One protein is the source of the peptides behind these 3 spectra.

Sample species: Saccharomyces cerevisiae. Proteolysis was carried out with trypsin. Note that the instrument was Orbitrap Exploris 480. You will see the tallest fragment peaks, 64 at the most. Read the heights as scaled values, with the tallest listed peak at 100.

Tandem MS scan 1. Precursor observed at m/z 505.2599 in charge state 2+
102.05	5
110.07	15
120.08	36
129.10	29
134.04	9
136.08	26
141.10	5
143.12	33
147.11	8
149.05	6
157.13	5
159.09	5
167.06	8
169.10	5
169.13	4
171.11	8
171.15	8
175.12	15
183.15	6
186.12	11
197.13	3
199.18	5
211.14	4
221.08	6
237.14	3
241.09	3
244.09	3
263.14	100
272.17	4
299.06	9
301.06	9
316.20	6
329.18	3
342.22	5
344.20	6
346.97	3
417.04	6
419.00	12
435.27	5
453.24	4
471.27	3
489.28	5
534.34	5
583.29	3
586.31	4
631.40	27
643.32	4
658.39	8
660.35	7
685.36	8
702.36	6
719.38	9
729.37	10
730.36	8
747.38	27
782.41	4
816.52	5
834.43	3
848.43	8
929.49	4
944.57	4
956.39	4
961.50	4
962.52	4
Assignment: KGGVFNGSPF - firm
Fragment matches: 120.08 immonium F | 169.10 b2-NH3 | 186.12 b2 | 263.14 y2 | 342.22 b4 | 471.27 b5-H2O | 489.28 b5 | 586.31 b6-NH3 | 643.32 b7-NH3 | 660.35 b7 | 719.38 a8 | 729.37 b8-H2O | 730.36 b8-NH3 | 747.38 b8

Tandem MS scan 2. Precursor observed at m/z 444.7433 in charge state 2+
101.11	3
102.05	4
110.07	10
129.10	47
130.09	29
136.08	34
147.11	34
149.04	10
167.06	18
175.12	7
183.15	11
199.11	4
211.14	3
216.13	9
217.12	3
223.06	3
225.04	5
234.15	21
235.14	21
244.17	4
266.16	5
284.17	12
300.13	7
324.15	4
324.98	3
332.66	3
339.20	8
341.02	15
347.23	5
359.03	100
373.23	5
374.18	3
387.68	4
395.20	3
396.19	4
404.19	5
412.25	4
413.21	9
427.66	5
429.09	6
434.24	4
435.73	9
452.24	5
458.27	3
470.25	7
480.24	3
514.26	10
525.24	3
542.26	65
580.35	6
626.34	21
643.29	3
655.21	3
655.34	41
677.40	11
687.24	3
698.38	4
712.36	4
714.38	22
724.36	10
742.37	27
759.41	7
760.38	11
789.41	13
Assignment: [+27.9949]-DRLELSK - good
Fragment matches: 101.11 immonium K | 102.05 immonium E | 129.10 y1-H2O | 130.09 y1-NH3 | 147.11 y1 | 216.13 y2-H2O | 217.12 y2-NH3 | 234.15 y2 | 300.13 b2 | 347.23 y3 | 373.23 y6^2 | 396.19 b3-NH3 | 435.73 p-H2O^2 | 514.26 a4 | 542.26 b4 | 655.34 b5 | 714.38 a6 | 724.36 b6-H2O | 742.37 b6

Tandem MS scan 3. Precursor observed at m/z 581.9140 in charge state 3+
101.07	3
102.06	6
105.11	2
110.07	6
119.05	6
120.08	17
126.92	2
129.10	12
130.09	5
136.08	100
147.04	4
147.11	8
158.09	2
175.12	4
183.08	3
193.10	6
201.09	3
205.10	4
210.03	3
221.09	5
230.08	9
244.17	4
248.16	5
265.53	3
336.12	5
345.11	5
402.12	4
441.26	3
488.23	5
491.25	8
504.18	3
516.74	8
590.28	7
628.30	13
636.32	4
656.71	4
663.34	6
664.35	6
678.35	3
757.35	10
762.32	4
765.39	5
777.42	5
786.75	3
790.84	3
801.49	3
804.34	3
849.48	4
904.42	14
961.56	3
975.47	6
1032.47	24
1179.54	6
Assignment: YGDNDFGAFQ[+0.9840]HDQTK - firm
Fragment matches: 101.07 immonium Q | 110.07 immonium H | 120.08 immonium F | 129.10 y1-H2O | 130.09 y1-NH3 | 136.08 immonium Y | 147.11 y1 | 193.10 a2 | 205.10 internal FG | 221.09 b2 | 230.08 internal DN | 248.16 y2 | 336.12 b3 | 345.11 internal DND | 402.12 internal GDND | 488.23 y8^2 | 491.25 y4 | 516.74 y9^2 | 590.28 y10^2 | 628.30 y5 | 757.35 y6 | 762.32 y13^2 | 790.84 y14^2 | 904.42 y7 | 975.47 y8 | 1032.47 y9 | 1179.54 y10

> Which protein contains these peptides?
PUP1 protein homolog (YIL077C, P40508).

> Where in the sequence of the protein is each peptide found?
DRLELSK (50-56), YGDNDFGAFQHDQTK (140-154), KGGVFNGSPF (204-213).

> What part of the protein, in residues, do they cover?
They cover 32 of 320 residues (10%).